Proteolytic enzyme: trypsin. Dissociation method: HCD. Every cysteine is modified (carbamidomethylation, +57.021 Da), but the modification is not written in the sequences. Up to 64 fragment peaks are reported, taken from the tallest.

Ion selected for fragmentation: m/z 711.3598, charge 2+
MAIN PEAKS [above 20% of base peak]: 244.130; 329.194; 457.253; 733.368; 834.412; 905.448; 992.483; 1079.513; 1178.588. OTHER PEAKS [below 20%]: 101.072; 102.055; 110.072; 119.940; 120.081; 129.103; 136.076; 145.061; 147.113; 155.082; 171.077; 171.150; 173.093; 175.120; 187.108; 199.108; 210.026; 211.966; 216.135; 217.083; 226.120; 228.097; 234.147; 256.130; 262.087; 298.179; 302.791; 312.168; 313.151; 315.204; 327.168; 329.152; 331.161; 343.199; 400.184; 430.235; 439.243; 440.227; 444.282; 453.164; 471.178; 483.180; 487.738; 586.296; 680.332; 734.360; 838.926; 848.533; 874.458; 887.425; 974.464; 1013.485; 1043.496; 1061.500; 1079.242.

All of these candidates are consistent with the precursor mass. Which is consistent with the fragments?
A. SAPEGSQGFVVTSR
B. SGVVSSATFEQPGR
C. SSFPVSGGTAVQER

B fits best. b and y ions that find a matching peak: 2 for A, 14 for B and 1 for C.

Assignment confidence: 99%
Annotation:
  175.120 y(1)
  329.194 y(3)
  457.253 y(4)
  586.296 y(5)
  733.368 y(6)
  834.412 y(7)
  905.448 y(8)
  992.483 y(9)
  1079.513 y(10)
  1178.588 y(11)
  145.061 b(2)
  244.130 b(3)
  343.199 b(4)
  430.235 b(5)
  312.168 y(3)-17
  439.243 y(4)-18
  440.227 y(4)-17
  974.464 y(9)-18
  487.738 y(9)-18^2+
  1061.500 y(10)-18
  226.120 b(3)-18
  216.135 a(3)
  315.204 a(4)
  155.082 int(PG)
  173.093 int(AT)
  187.108 int(VS)
  101.072 imm(Q)
  102.055 imm(E)
  120.081 imm(F)